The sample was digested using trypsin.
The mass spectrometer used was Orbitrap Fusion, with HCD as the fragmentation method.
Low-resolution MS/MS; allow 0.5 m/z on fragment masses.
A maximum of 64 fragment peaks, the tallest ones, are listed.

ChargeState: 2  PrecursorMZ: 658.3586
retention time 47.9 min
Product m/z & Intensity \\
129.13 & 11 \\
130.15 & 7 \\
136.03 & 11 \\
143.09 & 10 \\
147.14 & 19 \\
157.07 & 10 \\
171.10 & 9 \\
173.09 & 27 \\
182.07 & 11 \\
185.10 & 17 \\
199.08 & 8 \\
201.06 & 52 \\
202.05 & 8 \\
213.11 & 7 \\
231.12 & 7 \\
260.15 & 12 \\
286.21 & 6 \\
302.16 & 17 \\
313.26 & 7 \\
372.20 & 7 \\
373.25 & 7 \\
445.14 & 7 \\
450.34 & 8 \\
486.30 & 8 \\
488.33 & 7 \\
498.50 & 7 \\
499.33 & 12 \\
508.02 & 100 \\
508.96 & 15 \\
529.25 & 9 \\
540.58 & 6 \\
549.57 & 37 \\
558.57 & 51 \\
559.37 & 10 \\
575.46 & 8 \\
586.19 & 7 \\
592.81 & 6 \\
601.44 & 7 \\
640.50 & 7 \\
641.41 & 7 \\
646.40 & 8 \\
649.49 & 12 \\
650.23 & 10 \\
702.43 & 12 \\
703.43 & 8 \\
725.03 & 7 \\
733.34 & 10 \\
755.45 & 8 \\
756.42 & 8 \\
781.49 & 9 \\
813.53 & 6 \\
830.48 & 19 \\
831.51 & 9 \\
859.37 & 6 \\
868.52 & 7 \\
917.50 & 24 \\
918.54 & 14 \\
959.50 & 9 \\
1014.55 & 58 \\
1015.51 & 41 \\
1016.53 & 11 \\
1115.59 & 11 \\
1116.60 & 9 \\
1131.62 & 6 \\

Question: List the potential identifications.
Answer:
1. AETPSQTDILIK | confident

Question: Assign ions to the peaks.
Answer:
129.13	y1-H2O
147.14	y1
173.09	a2
201.06	b2
260.15	y2
302.16	b3
373.25	y3
450.34	y8-H2O 2+
486.30	y4
508.02	y9 2+
549.57	y10-H2O 2+
558.57	y10 2+
586.19	a6
601.44	y5
649.49	parent-H2O 2+
702.43	y6
813.53	y7-NH3
830.48	y7
831.51	y7 iso1
917.50	y8
918.54	y8 iso1
1014.55	y9
1015.51	y9 iso1
1115.59	y10
1116.60	y10 iso1

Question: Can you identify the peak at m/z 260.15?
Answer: m/z: 260.15 | Ion: y2 | Description: the last 2 residues (IK), charge 1+

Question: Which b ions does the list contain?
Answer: b2 and b3.

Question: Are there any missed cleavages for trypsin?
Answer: No site was missed.